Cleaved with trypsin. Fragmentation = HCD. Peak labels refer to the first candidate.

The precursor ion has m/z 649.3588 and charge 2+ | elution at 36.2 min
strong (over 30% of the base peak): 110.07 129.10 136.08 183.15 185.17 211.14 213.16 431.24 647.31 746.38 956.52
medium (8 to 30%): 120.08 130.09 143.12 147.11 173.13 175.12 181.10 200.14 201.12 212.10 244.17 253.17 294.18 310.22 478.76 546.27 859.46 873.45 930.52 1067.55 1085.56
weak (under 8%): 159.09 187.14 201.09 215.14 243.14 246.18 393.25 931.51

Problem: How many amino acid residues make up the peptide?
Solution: 13 residues in total.

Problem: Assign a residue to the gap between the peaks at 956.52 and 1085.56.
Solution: The match is glutamate (E): gap 129.04, residue mass 129.04.

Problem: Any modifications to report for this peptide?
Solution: The answer is no.

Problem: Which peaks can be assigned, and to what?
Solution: 175.12: y1, 431.24: y5, 546.27: y6, 647.31: y7, 746.38: y8, 859.46: y9, 956.52: y10, 478.76: y10 2+, 1085.56: y11, 213.16: b2, 1067.55: y11-H2O, 185.17: a2, 173.13: int(VT-CO), 183.15: int(PI-CO), 201.12: int(VT), 211.14: int(PI), 215.14: int(LE-CO), 243.14: int(LE)

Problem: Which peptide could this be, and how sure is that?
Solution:
* VLEPIVTDAGGAR, 99%

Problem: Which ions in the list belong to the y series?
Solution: y1, y5, y6, y7, y8, y9, y10 and y11.

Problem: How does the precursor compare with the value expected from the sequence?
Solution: Error -0.6 ppm vs. calculated m/z 649.3592.

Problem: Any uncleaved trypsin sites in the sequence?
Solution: None present.